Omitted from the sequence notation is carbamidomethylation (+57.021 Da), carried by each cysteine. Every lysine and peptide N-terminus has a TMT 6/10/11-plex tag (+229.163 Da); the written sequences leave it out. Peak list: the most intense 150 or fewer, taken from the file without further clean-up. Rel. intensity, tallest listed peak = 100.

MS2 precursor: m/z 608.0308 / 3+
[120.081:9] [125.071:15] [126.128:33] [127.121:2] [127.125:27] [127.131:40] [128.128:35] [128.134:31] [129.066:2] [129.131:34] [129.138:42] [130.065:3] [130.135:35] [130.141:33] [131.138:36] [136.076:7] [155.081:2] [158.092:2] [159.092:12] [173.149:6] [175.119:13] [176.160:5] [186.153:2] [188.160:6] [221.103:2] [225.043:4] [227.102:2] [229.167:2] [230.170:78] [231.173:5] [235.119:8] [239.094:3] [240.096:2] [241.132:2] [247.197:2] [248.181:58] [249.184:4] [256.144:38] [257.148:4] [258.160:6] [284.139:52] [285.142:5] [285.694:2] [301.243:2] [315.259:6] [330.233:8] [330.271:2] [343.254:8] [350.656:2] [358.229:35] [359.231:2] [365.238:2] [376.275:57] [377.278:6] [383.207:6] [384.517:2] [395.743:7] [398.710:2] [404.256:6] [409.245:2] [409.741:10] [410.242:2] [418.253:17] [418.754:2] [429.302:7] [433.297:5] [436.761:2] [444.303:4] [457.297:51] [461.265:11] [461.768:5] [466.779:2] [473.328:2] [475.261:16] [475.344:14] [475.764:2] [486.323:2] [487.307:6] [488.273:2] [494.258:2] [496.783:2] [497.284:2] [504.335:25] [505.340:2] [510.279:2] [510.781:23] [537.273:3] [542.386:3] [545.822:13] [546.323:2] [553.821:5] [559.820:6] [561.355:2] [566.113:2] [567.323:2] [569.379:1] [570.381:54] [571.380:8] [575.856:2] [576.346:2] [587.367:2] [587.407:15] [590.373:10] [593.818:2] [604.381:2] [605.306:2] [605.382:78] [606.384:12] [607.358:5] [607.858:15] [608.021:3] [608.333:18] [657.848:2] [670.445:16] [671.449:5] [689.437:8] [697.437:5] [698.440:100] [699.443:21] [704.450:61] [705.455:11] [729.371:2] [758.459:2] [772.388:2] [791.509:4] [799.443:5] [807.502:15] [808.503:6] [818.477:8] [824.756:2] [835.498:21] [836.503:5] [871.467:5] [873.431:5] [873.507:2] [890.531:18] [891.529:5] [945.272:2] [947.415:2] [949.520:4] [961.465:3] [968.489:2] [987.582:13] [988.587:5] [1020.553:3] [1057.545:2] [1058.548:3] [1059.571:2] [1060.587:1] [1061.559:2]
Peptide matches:
1. QVLQHPWVTQK (firm, 99%)
PTMs: only the fixed ones | Molecular formula: C79[13C]8H138N20[15N]2O20 | Precursor mass error: +2.1 ppm | Matched intensity: 74% | Bond coverage: 10 of 10 | Neutral mass: 1821.071 Da | Residues the ladder does not order: none
Annotated peaks:
reporter 126.13
reporter 127.12
reporter 127.13
reporter 127.13
reporter 128.13
reporter 128.13
reporter 129.13
reporter 129.14
reporter 130.14
reporter 130.14
reporter 131.14
imm. W 159.09
tag ion 230.17
tag ion iso1 231.17
internal HP 235.12
internal PW-CO 256.14
internal PW-CO iso1 257.15
internal PW 284.14
internal PW iso1 285.14
a1 330.23
b1 358.23
b1 iso1 359.23
y1 376.28
y1 iso1 377.28
internal PWV 383.21
b5-H2O²⁺ 409.25
b5-NH3²⁺ 409.74
b5-NH3²⁺ iso1 410.24
b5²⁺ 418.25
b5²⁺ iso1 418.75
a2 429.30
y5-H2O²⁺ 436.76
b2 457.30
b6²⁺ 466.78
y2-H2O 486.32
y2-NH3 487.31
y2 504.34
y2 iso1 505.34
a3 542.39
y7-H2O²⁺ 553.82
b7²⁺ 559.82
b3 570.38
b3 iso1 571.38
y3-H2O 587.37
y3 605.38
y3 iso1 606.38
a4 670.45
a4 iso1 671.45
b4 698.44
b4 iso1 699.44
y4 704.45
y4 iso1 705.46
a5 807.50
a5 iso1 808.50
b5-NH3 818.48
b5 835.50
b5 iso1 836.50
y5-NH3 873.51
y5 890.53
y5 iso1 891.53
y6 987.58
y6 iso1 988.59

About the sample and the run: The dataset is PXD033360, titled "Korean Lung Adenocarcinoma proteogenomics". The sample was sourced from Homo sapiens. Protease for the digest: trypsin. Mass spectrometer Q Exactive, fragmentation HCD.